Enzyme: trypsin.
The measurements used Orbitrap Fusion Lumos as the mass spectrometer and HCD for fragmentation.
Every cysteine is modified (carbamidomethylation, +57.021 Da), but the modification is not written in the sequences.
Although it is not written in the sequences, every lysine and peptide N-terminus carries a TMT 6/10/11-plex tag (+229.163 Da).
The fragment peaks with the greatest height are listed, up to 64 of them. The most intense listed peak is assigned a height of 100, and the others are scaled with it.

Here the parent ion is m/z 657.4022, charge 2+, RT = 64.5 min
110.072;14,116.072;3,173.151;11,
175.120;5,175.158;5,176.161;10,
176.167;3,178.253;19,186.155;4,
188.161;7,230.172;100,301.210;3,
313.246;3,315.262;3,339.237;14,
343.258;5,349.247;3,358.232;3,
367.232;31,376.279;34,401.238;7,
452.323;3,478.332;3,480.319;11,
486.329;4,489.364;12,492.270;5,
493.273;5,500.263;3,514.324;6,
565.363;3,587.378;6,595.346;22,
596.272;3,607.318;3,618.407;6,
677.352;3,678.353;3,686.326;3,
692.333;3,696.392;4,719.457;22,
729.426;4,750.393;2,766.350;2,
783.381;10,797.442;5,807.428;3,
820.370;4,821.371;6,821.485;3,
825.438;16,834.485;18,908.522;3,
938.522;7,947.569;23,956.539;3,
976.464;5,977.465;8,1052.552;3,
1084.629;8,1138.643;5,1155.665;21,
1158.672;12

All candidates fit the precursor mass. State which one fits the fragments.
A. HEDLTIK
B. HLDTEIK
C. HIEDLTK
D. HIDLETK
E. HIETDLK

B
b and y ions matched in the spectrum: 6 for A, 12 for B, 6 for C, 8 for D and 8 for E.

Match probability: 99%
Matched peaks: 376.28 [y1], 489.36 [y2], 618.41 [y3], 719.46 [y4], 834.49 [y5], 947.57 [y6], 367.23 [b1], 480.32 [b2], 595.35 [b3], 696.39 [b4], 825.44 [b5], 938.52 [b6], 807.43 [b5-18], 339.24 [a1], 452.32 [a2], 797.44 [a5], 110.07 [H immonium], 230.17 [tag ion]